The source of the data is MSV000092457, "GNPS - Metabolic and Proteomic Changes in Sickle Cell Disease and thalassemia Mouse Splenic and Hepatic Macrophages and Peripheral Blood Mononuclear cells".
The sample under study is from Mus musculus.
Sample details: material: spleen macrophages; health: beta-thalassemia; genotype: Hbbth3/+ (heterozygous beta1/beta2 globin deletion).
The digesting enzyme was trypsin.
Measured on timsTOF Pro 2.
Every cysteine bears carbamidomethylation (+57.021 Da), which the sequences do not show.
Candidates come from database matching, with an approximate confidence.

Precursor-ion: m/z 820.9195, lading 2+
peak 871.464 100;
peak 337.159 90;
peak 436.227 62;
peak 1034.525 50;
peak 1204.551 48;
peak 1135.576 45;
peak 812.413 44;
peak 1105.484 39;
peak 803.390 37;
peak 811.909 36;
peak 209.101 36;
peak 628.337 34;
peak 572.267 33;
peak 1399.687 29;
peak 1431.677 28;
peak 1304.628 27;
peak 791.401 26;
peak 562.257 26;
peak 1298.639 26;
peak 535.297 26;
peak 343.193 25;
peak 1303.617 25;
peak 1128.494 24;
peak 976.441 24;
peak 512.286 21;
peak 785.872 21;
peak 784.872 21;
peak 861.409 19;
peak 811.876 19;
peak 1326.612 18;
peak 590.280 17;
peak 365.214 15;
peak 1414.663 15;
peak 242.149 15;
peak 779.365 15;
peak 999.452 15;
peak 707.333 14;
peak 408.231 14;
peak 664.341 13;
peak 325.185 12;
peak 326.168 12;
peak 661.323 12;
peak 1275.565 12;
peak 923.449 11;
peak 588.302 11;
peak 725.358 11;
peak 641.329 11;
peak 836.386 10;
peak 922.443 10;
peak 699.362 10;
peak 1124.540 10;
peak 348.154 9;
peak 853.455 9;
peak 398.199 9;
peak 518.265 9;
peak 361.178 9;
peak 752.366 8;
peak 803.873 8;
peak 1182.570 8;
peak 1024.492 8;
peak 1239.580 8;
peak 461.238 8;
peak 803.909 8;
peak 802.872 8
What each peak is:
- y4, 562.257
- y5 +V, 661.323
- y7 +PL, 871.464
- y8 +Y, 1034.525
- y9 +T, 1135.576
- y10 +Y, 1298.639
- y11 +T, 1399.687
- b2 +QL, 242.149
- b3 +T, 343.193
- y7-H2O, 853.455
- b3-H2O, 325.185
- b3-NH3, 326.168
- b5-NH3, 590.280
- b6-H2O, 752.366
- p-H2O++, 811.909
- p-NH3++, 812.413
- internal PLVYD, 588.302
- internal PLVYDH, 725.358
Peptide: QLTYTYPLVYDHK
Probability: 99%
Calculated mass: 1639.8246 Da
Error: -0.1 ppm
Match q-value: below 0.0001
Measured neutral mass: 1639.824 Da
Order not fixed by the main ion series: Q1-L2, P7-L8, Y10-K13
Probable co-eluting peptide: AHQVVEDGYEFFAK, charge 2, m/z 820.39; its peaks: b2 209.101, b3 337.159, y3 365.214, b4 436.227, y4 512.286, b5 535.297, y5 641.329, b6 664.341, b7 779.365, b8 836.386, y7 861.409, y8 976.441, b9 999.452, y9 1105.484, b10 1128.494, y10 1204.551, b11 1275.565, y11 1303.617, y12 1431.677